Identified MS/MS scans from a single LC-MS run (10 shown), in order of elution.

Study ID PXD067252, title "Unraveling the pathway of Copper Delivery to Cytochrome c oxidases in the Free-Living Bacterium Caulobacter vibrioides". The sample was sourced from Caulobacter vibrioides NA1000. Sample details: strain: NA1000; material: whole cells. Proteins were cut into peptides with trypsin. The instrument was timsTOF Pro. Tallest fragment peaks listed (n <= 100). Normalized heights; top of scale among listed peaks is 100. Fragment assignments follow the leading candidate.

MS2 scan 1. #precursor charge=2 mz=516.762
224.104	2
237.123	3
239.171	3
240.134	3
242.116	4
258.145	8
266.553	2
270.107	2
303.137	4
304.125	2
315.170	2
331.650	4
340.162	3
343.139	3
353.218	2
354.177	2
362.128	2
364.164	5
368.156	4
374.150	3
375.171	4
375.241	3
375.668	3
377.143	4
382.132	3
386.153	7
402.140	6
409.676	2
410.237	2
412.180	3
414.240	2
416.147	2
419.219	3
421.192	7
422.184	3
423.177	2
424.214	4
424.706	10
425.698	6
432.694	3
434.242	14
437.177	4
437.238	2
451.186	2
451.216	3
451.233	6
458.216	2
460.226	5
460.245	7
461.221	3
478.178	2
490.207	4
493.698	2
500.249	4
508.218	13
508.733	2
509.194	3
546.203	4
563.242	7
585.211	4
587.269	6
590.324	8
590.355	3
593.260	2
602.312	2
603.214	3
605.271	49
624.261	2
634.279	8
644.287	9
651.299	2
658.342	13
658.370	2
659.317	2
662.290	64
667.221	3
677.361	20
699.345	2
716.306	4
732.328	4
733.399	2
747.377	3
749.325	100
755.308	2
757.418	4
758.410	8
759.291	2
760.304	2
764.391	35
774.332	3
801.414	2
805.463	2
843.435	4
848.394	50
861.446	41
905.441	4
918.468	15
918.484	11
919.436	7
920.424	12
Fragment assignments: 364.164 -> y3; 421.192 -> y4; 508.218 -> y5; 605.271 -> y6; 303.137 -> y6++; 662.290 -> y7; 331.650 -> y7++; 749.325 -> y8; 375.171 -> y8++; 848.394 -> y9; 424.706 -> y9++; 919.436 -> y10; 460.226 -> y10++; 490.207 -> y5-H2O; 587.269 -> y6-H2O; 644.287 -> y7-H2O; 451.216 -> y10-H2O++; 353.218 -> b4-H2O; 410.237 -> b5-H2O; 224.104 -> int(SGP-H2O); 240.134 -> int(AVS-H2O); 242.116 -> int(SGP); 258.145 -> int(AVS)
Possible sequences:
1) LAVSGPSGC(cam)GK 99%
Mods: carbamidomethylation on C9
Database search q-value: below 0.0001
Order taken from the database: C9-K11
Probably mixed in: IGPSSGVSATR (2+, m/z 516.28): 590.324 -> y6; 677.361 -> y7; 764.391 -> y8; 861.446 -> y9; 918.468 -> y10

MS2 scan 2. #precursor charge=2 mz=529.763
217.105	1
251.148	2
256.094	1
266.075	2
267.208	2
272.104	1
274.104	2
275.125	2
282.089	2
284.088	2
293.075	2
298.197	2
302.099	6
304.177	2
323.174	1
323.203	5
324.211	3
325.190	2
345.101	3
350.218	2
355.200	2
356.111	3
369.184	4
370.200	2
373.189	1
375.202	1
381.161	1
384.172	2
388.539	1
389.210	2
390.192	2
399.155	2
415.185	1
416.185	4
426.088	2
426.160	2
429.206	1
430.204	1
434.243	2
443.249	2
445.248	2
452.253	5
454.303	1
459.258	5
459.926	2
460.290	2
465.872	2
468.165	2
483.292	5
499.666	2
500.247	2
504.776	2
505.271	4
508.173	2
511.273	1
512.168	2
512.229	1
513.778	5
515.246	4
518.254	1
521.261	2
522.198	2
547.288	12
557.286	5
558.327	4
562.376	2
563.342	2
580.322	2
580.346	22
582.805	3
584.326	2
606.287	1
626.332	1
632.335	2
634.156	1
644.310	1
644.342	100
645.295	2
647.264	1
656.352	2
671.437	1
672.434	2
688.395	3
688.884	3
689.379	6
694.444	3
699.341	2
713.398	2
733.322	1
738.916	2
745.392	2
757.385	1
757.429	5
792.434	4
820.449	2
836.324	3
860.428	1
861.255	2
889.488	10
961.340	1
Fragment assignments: 547.288 -> y5; 644.342 -> y6; 757.429 -> y7; 302.099 -> b3; 415.185 -> b4; 512.229 -> b5; 483.292 -> y5-CH4SO; 580.346 -> y6-CH4SO; 284.088 -> b3-H2O; 274.104 -> a3
Possible sequences:
1) GDELPPGVM(ox)K 90%
Mods: oxidation on M9
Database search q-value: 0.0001
Order taken from the database: G1-E3, P6-K10

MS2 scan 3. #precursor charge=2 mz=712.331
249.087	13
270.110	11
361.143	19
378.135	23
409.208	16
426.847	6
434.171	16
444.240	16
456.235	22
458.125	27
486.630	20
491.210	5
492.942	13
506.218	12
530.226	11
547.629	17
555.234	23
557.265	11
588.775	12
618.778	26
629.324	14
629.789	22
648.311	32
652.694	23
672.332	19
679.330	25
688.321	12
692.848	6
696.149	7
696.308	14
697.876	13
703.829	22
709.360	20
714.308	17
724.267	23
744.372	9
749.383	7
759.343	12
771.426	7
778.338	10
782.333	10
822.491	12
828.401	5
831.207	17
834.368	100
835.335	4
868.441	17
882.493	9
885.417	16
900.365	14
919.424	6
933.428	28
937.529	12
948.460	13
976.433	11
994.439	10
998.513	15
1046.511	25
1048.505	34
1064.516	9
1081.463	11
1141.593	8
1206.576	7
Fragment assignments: 506.218 -> y4; 834.368 -> y8; 933.428 -> y9; 1046.511 -> y10; 249.087 -> b2; 378.135 -> b3; 491.210 -> b4; 629.789 -> y12-H2O++
Possible sequences:
1) M(ox)TELVGEAASEDR 90%
Mods: oxidation on M1
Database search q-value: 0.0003
Order taken from the database: M1-T2, G6-A9, S10-R13

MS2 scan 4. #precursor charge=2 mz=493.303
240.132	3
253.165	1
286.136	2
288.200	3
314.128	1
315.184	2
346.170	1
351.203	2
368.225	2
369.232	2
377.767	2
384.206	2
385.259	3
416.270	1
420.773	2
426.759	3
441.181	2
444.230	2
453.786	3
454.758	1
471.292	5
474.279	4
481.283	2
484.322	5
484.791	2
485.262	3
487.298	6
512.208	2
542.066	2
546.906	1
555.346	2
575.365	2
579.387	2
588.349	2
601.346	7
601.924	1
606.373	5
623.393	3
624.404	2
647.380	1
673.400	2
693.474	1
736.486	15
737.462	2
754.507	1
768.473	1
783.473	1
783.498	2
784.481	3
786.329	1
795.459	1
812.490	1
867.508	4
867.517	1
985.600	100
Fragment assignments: 288.200 -> y2; 385.259 -> y3; 484.322 -> y4; 601.346 -> b5; 368.225 -> y3-NH3; 623.393 -> y5-NH3; 736.486 -> y6-NH3; 867.517 -> y7-NH3; 485.262 -> b4-NH3; 484.791 -> prec-NH3++; 985.600 -> prec
Possible sequences:
1) TMIRVPLR 90%
Mods: none
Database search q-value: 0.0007
Order taken from the database: T1-R4, L7-R8

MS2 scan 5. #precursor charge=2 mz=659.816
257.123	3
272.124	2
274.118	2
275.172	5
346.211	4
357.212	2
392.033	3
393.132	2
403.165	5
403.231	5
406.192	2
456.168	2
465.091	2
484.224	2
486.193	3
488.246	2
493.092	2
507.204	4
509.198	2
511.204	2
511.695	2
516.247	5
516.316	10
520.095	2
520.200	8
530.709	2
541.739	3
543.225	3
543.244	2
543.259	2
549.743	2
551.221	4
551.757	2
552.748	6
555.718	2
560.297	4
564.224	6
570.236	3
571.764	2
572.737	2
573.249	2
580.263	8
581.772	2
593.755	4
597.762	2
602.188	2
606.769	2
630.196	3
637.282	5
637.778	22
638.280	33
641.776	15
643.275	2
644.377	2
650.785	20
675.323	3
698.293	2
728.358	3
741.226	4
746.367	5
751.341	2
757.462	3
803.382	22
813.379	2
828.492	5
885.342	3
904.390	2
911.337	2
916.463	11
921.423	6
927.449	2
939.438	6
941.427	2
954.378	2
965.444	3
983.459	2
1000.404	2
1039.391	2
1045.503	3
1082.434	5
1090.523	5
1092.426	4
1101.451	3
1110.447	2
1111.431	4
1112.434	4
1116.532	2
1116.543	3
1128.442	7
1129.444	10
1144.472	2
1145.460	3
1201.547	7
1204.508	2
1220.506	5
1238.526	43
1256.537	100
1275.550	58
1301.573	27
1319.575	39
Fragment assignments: 560.297 -> y4; 675.323 -> y5; 746.367 -> y6; 803.382 -> y7; 916.463 -> y8; 1045.503 -> y9; 1116.543 -> y10; 274.118 -> b3; 403.165 -> b4; 516.247 -> b5; 543.259 -> y4-NH3; 728.358 -> y6-H2O
Possible sequences:
1) MAAELGADWQAR 90%
Mods: none
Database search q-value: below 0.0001
Order taken from the database: M1-A2, W9-R12

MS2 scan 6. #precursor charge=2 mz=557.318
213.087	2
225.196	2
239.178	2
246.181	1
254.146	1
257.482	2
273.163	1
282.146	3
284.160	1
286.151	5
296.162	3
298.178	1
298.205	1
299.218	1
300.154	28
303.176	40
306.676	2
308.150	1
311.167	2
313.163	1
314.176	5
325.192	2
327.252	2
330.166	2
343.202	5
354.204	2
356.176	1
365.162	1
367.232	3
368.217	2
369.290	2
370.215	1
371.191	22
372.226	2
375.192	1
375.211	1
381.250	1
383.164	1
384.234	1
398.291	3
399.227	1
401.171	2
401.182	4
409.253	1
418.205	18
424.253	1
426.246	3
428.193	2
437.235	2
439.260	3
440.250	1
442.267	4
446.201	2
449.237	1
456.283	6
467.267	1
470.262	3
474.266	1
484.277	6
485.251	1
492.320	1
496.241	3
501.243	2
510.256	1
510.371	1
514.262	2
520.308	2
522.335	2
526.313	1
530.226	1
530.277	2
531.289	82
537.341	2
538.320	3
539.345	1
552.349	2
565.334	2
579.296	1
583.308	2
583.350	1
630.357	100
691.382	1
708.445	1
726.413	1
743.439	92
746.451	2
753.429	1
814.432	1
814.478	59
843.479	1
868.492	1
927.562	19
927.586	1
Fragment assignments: 303.176 -> y3; 418.205 -> y4; 531.289 -> y5; 630.357 -> y6; 743.439 -> y7; 372.226 -> y7++; 814.478 -> y8; 927.562 -> y9; 300.154 -> b3; 371.191 -> b4; 484.277 -> b5; 583.350 -> b6; 286.151 -> y3-NH3; 401.182 -> y4-NH3; 514.262 -> y5-NH3; 306.676 -> y6-H2O++; 726.413 -> y7-NH3; 399.227 -> y8-NH3++; 282.146 -> b3-H2O; 565.334 -> b6-H2O; 456.283 -> a5
Possible sequences:
1) GELALVLDGAR 99%
Mods: none
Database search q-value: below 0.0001
Order taken from the database: G1-E2, G9-R11

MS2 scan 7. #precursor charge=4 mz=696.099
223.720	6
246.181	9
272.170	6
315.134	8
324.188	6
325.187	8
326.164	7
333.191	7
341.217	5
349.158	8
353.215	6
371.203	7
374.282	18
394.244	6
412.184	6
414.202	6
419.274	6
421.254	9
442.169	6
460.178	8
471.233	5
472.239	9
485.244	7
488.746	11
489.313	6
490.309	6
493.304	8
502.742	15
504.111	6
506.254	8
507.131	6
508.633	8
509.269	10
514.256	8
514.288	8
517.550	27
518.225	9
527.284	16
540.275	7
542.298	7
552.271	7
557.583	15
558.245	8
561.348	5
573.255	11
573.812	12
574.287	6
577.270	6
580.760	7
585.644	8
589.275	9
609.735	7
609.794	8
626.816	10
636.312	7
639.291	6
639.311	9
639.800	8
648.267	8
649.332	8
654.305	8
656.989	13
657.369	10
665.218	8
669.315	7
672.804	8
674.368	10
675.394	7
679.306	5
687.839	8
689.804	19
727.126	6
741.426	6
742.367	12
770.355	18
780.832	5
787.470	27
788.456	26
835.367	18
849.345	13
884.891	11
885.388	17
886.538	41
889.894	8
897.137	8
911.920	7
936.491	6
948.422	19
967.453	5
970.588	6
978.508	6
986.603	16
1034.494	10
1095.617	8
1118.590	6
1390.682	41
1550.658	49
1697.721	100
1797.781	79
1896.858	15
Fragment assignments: 246.181 -> y2; 374.282 -> y3; 787.470 -> y7; 394.244 -> y7++; 886.538 -> y8; 493.304 -> y9++; 506.254 -> b4; 669.315 -> b5; 770.355 -> b6; 502.742 -> b8++; 552.271 -> b9++; 609.794 -> b10++; 689.804 -> b11++; 1550.658 -> b13; 517.550 -> b13+++; 1697.721 -> b14; 849.345 -> b14++; 948.422 -> b16++; 657.369 -> y6-NH3; 889.894 -> b15-H2O++; 742.367 -> a6; 414.202 -> int(INAD)
Possible sequences:
1) HRPDYTPHVDC(cam)GDFVVVINADKVK 99%
Mods: carbamidomethylation on C11
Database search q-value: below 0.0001
Order taken from the database: H1-D4, P7-H8, G12-D13, I18-D21, V23-K24

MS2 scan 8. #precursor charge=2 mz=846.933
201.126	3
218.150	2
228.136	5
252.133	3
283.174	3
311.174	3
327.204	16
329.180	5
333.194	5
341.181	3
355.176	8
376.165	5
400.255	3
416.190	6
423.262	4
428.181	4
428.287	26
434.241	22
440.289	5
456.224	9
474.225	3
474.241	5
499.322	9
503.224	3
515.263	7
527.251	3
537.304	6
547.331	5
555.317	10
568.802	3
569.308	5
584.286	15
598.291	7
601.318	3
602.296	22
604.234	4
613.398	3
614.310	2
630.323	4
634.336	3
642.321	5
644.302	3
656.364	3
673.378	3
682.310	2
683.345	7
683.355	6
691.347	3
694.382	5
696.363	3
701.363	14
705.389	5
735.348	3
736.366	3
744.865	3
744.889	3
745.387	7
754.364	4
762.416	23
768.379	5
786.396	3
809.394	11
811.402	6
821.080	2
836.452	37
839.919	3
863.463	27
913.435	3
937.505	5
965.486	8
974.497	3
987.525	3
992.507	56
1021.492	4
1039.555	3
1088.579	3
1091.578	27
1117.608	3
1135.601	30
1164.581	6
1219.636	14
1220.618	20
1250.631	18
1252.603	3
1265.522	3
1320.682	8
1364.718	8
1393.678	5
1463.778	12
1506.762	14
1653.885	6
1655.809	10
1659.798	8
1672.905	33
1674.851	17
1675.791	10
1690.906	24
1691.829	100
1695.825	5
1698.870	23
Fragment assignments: 333.194 -> y2; 434.241 -> y3; 547.331 -> y4; 705.389 -> y6; 762.416 -> y7; 863.463 -> y8; 992.507 -> y9; 1091.578 -> y10; 1219.636 -> y11; 1320.682 -> y12; 1506.762 -> y13; 474.241 -> b4; 602.296 -> b5; 701.363 -> b6; 745.387 -> y7-NH3; 974.497 -> y9-H2O; 601.318 -> y11-H2O++; 355.176 -> b3-H2O; 456.224 -> b4-H2O; 584.286 -> b5-H2O; 683.355 -> b6-H2O; 913.435 -> b8-H2O; 311.174 -> int(TQV-H2O); 329.180 -> int(TQV); 503.224 -> int(SWTQ); 515.263 -> int(WTQV)
Possible sequences:
1) VSWTQVETGSAITWK 99%
Mods: none
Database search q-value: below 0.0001
Order taken from the database: V1-S2, S10-A11, W14-K15
Probably mixed in: QVVIDPTGAIVATYDK (2+, m/z 845.46): 228.136 -> b2; 327.204 -> b3; 440.289 -> b4; 555.317 -> b5; 937.505 -> y9; 1135.601 -> y11; 1250.631 -> y12

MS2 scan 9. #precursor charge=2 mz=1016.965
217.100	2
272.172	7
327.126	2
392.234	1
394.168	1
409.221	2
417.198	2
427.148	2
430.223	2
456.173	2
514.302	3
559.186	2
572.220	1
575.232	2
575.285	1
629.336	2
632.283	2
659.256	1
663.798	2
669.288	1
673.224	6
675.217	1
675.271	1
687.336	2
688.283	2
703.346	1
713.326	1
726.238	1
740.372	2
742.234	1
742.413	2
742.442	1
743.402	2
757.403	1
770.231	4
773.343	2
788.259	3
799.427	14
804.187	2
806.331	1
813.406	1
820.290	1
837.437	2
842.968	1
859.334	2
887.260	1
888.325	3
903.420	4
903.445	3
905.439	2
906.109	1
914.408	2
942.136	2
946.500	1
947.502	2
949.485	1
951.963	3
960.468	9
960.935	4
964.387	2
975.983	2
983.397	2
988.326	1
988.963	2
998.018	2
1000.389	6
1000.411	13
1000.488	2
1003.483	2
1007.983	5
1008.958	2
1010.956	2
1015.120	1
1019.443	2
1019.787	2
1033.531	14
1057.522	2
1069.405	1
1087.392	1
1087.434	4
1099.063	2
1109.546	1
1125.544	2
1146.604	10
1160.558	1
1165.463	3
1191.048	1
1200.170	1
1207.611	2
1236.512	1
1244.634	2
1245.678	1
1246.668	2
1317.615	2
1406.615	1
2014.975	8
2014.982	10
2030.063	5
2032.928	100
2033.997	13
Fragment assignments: 272.172 -> y2; 514.302 -> y4; 629.336 -> y5; 742.413 -> y6; 799.427 -> y7; 946.500 -> y8; 1033.531 -> y9; 1146.604 -> y10; 1245.678 -> y11; 327.126 -> b4; 456.173 -> b5; 673.224 -> b7; 788.259 -> b8; 1000.411 -> b10; 1087.434 -> b11; 770.231 -> b8-H2O; 1069.405 -> b11-H2O; 2032.928 -> prec; 559.186 -> int(PEGC(cam)D)
Possible sequences:
1) GGDPEGC(cam)DVISFGLDEIPR 99%
Mods: carbamidomethylation on C7
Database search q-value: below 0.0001
Order taken from the database: G1-P4, G6-C7, E16-I17, P18-R19

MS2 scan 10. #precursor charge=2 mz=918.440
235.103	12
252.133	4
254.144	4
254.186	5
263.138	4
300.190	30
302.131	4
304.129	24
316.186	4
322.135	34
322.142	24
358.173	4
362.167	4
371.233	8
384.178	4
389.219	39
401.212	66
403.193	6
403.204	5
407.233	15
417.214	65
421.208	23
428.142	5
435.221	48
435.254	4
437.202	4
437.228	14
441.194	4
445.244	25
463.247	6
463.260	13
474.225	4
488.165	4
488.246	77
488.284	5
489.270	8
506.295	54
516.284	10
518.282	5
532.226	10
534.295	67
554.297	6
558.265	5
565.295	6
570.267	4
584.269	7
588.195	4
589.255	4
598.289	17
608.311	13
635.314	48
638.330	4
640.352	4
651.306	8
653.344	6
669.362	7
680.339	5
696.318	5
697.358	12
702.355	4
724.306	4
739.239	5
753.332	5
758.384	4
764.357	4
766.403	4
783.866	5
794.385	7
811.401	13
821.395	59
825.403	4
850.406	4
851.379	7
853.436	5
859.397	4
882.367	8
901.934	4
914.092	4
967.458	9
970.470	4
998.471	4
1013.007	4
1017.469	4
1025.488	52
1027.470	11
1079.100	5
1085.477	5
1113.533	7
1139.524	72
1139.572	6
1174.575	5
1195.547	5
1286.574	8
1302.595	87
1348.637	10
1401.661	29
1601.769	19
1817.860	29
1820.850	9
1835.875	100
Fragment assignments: 401.212 -> y3; 488.246 -> y4; 635.314 -> y5; 821.395 -> y6; 1025.488 -> y8; 1139.524 -> y9; 570.267 -> y9++; 1302.595 -> y10; 1401.661 -> y11; 1601.769 -> y13; 235.103 -> b2; 322.142 -> b3; 435.221 -> b4; 534.295 -> b5; 697.358 -> b6; 811.401 -> b7; 1348.637 -> b11; 304.129 -> b3-H2O; 417.214 -> b4-H2O; 516.284 -> b5-H2O; 794.385 -> b7-NH3; 850.406 -> b8-H2O; 851.379 -> b8-NH3; 998.471 -> b9-NH3; 506.295 -> a5; 669.362 -> a6; 1835.875 -> prec; 263.138 -> int(VY); 300.190 -> int(SLV)
Possible sequences:
1) YASLVYNGFWFSPER 99%
Mods: none
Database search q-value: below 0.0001
Order taken from the database: Y1-A2, G8-F9, P13-R15